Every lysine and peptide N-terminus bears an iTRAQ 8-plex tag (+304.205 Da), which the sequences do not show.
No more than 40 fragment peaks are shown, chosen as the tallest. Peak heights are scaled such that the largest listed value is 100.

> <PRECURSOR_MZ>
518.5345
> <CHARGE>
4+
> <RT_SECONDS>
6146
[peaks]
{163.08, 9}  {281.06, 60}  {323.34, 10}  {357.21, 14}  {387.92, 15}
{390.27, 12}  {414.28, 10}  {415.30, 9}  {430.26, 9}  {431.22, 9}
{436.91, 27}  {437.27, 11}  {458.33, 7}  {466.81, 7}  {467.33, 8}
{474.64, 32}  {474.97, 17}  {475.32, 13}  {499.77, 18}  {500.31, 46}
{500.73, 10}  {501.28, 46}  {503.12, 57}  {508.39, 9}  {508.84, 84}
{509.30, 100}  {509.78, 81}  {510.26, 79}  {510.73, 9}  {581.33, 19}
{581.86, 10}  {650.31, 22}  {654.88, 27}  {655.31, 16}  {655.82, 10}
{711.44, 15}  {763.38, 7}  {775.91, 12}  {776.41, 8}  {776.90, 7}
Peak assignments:
390.27  y(3)
500.31  b(3)++
581.33  b(4)++
650.31  y(5)
654.88  b(5)++
711.44  b(6)++
763.38  y(6)
775.91  b(7)++
Candidate: KNFYFLEMNTR
Conf.: 0.90
Molecular formula: C81[13C]14H147N23[15N]2O24S
Calculated mass: 2070.1182 Da
Mass error: -4.5 ppm
Share of listed intensity explained: 16%
Backbone bonds with an ion: 6 of 10
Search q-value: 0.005
From protein: Propionyl-CoA carboxylase alpha chain, mitochondrial (PCCA, P05165)
Taxon: Homo sapiens
Precursor neutral mass: 2070.109 Da

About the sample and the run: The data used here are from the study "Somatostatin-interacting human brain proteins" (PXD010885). Organism(s): Homo sapiens. Recorded for this sample: material: brain frontal lobe extract; clinical group: non-dementia postmortem; extract: streptavidin affinity capture eluate with biotinylated somatostatin peptide baits; mixed baits: SST28, SST14, SST14Δ7–10 control. Enzyme used for proteolysis: trypsin. Recorded with CID fragmentation (instrument: Orbitrap Fusion ETD). Low-resolution MS/MS; allow 0.5 m/z on fragment masses.